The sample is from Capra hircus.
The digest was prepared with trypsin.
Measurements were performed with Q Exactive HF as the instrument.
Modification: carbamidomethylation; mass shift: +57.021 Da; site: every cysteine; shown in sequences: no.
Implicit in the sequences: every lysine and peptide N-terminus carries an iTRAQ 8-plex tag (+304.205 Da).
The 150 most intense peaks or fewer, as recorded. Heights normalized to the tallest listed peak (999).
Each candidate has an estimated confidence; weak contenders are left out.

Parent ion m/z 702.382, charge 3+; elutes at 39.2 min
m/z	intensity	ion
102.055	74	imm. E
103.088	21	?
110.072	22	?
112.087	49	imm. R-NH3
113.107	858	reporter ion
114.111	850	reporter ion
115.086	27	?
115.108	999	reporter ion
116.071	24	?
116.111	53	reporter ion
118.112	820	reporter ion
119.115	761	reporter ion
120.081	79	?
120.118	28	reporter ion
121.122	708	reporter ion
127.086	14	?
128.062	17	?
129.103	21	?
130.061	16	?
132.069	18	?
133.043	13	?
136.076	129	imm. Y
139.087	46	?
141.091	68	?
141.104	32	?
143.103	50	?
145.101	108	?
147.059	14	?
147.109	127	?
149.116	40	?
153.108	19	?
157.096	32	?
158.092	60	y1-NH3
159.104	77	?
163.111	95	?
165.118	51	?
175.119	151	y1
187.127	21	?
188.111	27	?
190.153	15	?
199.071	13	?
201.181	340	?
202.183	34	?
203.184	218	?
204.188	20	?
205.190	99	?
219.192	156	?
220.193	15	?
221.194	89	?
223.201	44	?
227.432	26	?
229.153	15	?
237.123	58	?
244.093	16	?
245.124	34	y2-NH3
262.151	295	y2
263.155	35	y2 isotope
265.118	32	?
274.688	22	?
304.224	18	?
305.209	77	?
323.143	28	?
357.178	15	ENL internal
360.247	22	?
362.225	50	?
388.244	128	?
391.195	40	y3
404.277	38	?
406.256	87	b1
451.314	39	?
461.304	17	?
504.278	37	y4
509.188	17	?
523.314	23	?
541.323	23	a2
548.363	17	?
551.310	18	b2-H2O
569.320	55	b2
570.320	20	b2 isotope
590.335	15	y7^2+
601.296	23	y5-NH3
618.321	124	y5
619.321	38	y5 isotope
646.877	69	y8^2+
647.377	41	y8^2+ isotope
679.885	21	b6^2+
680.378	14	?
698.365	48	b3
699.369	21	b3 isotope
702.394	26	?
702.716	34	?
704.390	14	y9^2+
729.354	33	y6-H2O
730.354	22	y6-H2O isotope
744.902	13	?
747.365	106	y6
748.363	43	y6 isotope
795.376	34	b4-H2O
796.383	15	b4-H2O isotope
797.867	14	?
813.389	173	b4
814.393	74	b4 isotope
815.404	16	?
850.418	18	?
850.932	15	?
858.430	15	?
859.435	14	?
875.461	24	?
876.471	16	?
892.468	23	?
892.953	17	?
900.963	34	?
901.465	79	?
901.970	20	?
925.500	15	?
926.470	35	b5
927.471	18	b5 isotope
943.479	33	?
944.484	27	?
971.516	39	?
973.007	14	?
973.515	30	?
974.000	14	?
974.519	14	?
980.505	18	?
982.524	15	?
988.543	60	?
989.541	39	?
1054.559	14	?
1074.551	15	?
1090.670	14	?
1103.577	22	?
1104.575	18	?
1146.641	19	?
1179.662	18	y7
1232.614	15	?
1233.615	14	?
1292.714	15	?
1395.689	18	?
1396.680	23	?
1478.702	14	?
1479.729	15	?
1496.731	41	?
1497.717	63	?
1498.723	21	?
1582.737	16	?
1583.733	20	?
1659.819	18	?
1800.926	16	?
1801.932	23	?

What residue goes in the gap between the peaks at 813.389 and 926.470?
A difference of 113.081 is observed; it matches leucine or isoleucine (L/I), residue mass 113.084.

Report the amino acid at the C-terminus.
Arginine (R)

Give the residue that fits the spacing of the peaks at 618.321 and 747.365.
The separation is 129.044, consistent with glutamate (E) at residue mass 129.043.

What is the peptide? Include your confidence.
TYEDIKENLESR (prob. 99%)

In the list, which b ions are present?
b1, b2, b3, b4, b5 and b6.

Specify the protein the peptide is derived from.
Sulfurtransferase (A0A8C2NA66), residues 554 to 565 (other genes whose proteins hold it: 2).

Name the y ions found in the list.
y1, y2, y3, y4, y5, y6, y7, y8 and y9.